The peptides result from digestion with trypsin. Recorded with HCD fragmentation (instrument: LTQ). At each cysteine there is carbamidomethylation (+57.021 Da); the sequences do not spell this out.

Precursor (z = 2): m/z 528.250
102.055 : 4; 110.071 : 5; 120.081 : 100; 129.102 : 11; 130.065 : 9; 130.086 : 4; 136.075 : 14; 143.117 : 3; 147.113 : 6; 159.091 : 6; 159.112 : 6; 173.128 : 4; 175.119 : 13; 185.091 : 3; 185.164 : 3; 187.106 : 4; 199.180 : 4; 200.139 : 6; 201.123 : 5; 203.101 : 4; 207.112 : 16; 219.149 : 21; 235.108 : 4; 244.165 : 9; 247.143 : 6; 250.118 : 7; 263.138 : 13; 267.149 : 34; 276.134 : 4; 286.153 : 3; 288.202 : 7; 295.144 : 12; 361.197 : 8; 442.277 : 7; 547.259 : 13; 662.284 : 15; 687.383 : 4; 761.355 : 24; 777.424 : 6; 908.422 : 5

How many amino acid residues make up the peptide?
Length: 8 residues.

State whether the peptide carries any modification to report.
None to report.

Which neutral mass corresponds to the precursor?
1054.485 Da, from (m/z − 1.00728) × 2.

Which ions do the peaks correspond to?
imm(F) at 120.081, a2 at 267.149, y6 at 761.355, int FV-CO at 219.149, y5 at 662.284, y1 at 175.119, y4 at 547.259, b2 at 295.144, y2 at 361.197, imm(W) at 159.091, int FV at 247.143, y7 at 908.422, imm(E) at 102.055

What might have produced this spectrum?
FFVDGEWR (0.99)

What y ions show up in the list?
y1, y2, y4, y5, y6 and y7.

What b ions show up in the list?
b2.

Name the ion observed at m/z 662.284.
The ion y5 gives the peak at m/z 662.284; it corresponds to the last 5 residues (DGEWR), charge 1+.

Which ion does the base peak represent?
The peak at m/z 120.081 comes from imm(F), that is, the immonium ion of phenylalanine.